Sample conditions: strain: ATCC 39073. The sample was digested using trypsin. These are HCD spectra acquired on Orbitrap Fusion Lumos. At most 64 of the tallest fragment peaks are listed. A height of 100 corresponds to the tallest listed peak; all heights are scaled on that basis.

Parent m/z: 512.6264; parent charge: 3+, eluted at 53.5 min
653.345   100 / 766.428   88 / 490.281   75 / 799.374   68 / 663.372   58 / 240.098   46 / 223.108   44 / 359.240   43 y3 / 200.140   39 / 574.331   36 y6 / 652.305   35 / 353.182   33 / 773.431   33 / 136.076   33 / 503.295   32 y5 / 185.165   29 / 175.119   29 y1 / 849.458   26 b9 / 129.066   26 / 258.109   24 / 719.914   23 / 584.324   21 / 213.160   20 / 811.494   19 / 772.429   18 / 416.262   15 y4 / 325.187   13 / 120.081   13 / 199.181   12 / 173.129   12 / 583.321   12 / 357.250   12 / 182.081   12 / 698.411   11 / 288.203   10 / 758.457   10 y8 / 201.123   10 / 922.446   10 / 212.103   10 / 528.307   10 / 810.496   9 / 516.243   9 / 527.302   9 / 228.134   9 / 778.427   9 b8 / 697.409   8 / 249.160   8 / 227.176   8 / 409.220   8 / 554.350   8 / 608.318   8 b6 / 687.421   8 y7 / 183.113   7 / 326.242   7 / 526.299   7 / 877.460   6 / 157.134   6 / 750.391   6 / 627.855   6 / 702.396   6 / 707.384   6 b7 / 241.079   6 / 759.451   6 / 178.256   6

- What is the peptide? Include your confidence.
  VSAVHNVAAIASGIAR
Reliability: confident

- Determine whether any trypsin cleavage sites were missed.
  Zero.

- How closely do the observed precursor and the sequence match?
  Theory gives m/z 512.6266; the error is then -0.4 ppm.

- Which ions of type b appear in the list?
  b6, b7, b8 and b9.

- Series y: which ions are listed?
  y1, y3, y4, y5, y6, y7 and y8.